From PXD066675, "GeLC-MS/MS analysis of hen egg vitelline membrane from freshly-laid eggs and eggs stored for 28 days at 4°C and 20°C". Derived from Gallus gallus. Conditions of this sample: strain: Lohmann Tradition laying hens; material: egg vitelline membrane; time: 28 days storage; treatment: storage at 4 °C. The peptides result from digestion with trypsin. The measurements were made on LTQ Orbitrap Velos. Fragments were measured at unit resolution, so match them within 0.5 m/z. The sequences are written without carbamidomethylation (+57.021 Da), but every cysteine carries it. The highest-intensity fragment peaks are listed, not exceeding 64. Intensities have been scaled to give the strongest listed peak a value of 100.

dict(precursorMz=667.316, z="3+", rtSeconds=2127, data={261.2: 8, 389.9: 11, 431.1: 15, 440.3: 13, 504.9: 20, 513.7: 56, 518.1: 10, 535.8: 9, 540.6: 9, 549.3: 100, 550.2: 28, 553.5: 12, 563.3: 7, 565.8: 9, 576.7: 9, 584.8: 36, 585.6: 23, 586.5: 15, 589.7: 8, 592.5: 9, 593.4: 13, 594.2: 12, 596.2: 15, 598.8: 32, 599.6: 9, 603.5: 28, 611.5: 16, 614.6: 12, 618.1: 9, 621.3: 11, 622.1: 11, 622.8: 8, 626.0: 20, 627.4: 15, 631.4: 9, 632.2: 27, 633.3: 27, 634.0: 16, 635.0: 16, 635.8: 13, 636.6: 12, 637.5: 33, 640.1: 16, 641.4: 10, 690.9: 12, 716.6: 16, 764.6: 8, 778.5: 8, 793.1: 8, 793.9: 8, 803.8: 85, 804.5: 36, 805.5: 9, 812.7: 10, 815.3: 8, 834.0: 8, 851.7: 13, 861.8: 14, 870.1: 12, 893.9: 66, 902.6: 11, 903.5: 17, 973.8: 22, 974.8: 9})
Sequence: HNGHYGETMAVSLQVDGGK
Confidence: 90%
Share of listed intensity explained: 15%
Species: Gallus gallus
Neutral mass: 1998.926 Da
Order not shown by the fragments: H1-M9, L13-D16, G17-K19
Assignments:
| m/z | ion |
|---|---|
| 803.8 | y8 |
| 603.5 | y6 or y12^2 |
| 973.8 | y10 |
| 716.6 | y7 |
| 902.6 | y9 |
| 974.8 | y10+i |
| 261.2 | y3 |